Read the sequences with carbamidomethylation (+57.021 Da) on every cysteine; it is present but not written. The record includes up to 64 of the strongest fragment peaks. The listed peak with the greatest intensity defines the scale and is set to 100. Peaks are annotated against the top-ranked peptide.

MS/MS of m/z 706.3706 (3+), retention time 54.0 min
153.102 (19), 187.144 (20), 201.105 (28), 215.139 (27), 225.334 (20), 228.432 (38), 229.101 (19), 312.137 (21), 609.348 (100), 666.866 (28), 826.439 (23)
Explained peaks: 609.35 = y10^2; 666.87 = y11^2
Leading candidate: EAPMTIAADPTLEVVRFEK
How sure: tentative, 60%
Measured neutral mass: 2116.090 Da

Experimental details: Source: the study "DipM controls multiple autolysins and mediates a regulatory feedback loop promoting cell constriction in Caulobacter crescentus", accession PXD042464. Species sampled: Caulobacter vibrioides. The enzyme used for digestion was trypsin. Fragmentation was carried out by HCD, with Q Exactive Plus as the instrument.